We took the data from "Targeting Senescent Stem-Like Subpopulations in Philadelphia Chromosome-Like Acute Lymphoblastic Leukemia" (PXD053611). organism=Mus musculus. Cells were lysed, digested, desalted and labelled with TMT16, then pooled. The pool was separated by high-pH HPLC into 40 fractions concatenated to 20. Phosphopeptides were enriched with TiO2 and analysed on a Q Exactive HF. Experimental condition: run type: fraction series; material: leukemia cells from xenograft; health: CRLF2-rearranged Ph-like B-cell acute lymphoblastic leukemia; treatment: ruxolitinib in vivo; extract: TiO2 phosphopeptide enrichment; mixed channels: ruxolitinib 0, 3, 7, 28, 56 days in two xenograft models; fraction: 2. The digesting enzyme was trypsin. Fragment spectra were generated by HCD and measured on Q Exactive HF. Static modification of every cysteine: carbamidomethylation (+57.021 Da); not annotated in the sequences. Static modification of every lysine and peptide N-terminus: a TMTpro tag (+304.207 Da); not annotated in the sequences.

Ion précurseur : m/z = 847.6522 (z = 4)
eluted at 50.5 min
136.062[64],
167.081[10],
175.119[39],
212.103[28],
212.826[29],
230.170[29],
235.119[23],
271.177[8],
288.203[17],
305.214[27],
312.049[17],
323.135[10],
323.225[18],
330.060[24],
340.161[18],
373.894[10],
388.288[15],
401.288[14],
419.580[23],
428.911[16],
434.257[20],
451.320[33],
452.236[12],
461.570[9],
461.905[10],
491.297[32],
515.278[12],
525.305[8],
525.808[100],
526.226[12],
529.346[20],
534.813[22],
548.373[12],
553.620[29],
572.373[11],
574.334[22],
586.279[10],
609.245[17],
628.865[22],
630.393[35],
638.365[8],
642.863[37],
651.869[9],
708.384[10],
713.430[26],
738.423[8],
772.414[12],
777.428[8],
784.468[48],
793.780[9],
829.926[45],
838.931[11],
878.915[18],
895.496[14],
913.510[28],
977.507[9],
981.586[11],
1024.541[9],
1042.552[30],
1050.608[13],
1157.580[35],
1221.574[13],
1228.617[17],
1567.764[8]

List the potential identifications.
EKDS[+79.9663]PHMQDPNQADEEAM[+15.9949]TQIIR [99%]

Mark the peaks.
  175.12 y1
  288.20 y2
  401.29 y3
  529.35 y4
  630.39 y5
  777.43 y6
  977.51 y8
  1221.57 y10
  434.26 b1
  981.59 b3
  491.30 b3^2+
  461.57 b6^3+
  878.92 b9^2+
  586.28 b9^3+
  271.18 y2-17
  713.43 y6-64
  784.47 y7-64
  913.51 y8-64
  1042.55 y9-64
  1157.58 y10-64
  1567.76 y14-64
  1050.61 b4-98
  525.81 b4-98^2+
  1228.62 b5-17
  574.33 b5-98^2+
  642.86 b6-98^2+
  708.38 b7-98^2+
  772.41 b8-98^2+
  829.93 b9-98^2+
  340.16 int(PNQ)
  526.23 int(PNQAD)
  609.25 int(PHMQD)
  305.21 tag ion
  461.91 b6^3+ isotope

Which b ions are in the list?
b1, b3, b6 and b9.